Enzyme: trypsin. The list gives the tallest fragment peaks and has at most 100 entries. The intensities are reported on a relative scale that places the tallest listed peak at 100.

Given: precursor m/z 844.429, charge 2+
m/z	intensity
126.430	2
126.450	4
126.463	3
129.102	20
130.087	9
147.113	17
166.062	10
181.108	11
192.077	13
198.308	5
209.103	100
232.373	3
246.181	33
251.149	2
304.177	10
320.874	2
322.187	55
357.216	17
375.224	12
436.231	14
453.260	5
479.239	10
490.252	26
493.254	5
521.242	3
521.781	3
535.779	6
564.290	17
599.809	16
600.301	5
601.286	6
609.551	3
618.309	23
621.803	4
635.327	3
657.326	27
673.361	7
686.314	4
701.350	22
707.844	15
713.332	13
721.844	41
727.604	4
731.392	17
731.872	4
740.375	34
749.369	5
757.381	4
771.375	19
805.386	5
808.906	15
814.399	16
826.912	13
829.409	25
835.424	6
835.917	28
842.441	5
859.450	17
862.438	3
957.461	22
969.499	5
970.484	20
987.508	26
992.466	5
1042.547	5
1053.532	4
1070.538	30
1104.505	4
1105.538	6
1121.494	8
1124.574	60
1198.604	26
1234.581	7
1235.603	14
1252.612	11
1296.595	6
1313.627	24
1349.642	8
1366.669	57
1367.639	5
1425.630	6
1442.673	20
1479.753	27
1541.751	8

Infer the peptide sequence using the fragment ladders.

For the precursor at m/z 844.429 in charge state 2+, the neutral mass is 1686.843 Da.

y series, reading in from the C-terminus, initial value water plus a proton (19.018):
y1 147.113: +128.095 = K
y2 246.181: +99.068 = V
y3 375.224: +129.043 = E
y4 490.252: +115.028 = D
y5 618.309: +128.057 = Q
y6 731.392: +113.083 = L/I
y7 859.450: +128.058 = Q
y8 987.508: +128.058 = Q
y9 1124.574: +137.066 = H
y11 1366.669: +242.095 = possibly N + Q (order not shown)
y12 1479.753: +113.084 = L/I
What is left from the last y ion to MH+: 208.10 = possibly A + H (order not shown)

Start at 1.007 (a proton) and follow the b series from the N-terminus:
b2 209.103: +208.096 = possibly A + H (order not shown)
b3 322.187: +113.084 = L/I
b4 436.231: +114.044 = N
b5 564.290: +128.059 = Q
b6 701.350: +137.060 = H
b7 829.409: +128.059 = Q
b8 957.461: +128.052 = Q
b9 1070.538: +113.077 = L/I
b10 1198.604: +128.066 = Q
b11 1313.627: +115.023 = D
b12 1442.673: +129.046 = E
b13 1541.751: +99.078 = V
Beyond the last b ion, up to the whole peptide (MH+, less water): 128.09 = K

The steps fix [gap 208.096]LNQHQQLQDEVK, where a mass stands for residues that they leave open. L is written for L/I.

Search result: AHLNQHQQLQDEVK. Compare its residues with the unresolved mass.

Gap 208.096 -> AH (208.096)
The peptide's calculated mass is 1686.844 Da.

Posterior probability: 0.99
Fragment annotation:
mz,ion
147.11,y1
246.18,y2
375.22,y3
490.25,y4
618.31,y5
731.39,y6
859.45,y7
987.51,y8
1124.57,y9
1252.61,y10
1366.67,y11
1479.75,y12
740.38,y12++
808.91,y13++
209.10,b2
322.19,b3
436.23,b4
564.29,b5
701.35,b6
829.41,b7
957.46,b8
479.24,b8++
1070.54,b9
535.78,b9++
1198.60,b10
599.81,b10++
1313.63,b11
657.33,b11++
1442.67,b12
721.84,b12++
1541.75,b13
771.38,b13++
129.10,y1-H2O
130.09,y1-NH3
357.22,y3-H2O
600.30,y5-H2O
601.29,y5-NH3
969.50,y8-H2O
970.48,y8-NH3
1235.60,y10-NH3
1349.64,y11-NH3
731.87,y12-NH3++
304.18,b3-H2O
1053.53,b9-NH3
1296.60,b11-NH3
1425.63,b12-NH3
713.33,b12-NH3++
181.11,a2
1042.55,a9
835.42,p-H2O++
835.92,p-NH3++
251.15,HL internal
493.25,HLNQ internal